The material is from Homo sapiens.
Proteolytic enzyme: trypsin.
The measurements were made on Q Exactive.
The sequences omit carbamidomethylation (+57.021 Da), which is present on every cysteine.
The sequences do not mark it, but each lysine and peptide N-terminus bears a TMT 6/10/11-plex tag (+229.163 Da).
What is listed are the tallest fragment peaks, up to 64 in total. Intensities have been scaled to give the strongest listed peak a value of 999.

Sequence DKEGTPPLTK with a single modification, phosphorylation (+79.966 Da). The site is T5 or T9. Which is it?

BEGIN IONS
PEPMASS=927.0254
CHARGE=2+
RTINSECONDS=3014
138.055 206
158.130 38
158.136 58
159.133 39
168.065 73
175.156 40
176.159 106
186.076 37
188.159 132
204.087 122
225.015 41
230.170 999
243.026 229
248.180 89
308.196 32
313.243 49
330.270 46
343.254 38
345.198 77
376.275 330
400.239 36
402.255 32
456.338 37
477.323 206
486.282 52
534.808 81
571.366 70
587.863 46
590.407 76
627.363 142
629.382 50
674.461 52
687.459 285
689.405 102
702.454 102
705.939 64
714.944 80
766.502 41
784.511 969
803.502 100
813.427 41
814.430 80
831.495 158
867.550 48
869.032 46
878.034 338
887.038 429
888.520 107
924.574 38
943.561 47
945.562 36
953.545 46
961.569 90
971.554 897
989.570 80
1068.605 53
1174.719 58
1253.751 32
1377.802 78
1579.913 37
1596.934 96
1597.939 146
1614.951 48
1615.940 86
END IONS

On the basis of y(2) at 477.323, y(4) at 687.459 and y(5) at 784.511, the site that fits is T5, not T9. The position is T5, as in DKEGT[Phospho]PPLTK.

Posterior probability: 99%
Ion assignments: y(1) = 376.275, y(2) = 477.323, y(3) = 590.407, y(4) = 687.459, y(5) = 784.511, b(1) = 345.198, b(2) = 702.454, b(3) = 831.495, b(4) = 888.520, y(5)-H2O = 766.502, y(6)-H3PO4 = 867.550, y(7)-H3PO4 = 924.574, y(9)-H3PO4²⁺ = 705.939, b(5)-H3PO4 = 971.554, b(5)-H3PO4²⁺ = 486.282, b(6)-H3PO4 = 1068.605, b(6)-H3PO4²⁺ = 534.808, a(2) = 674.461, a(3) = 803.502, precursor-H3PO4²⁺ = 878.034, internal PPL = 308.196, intact tag = 230.170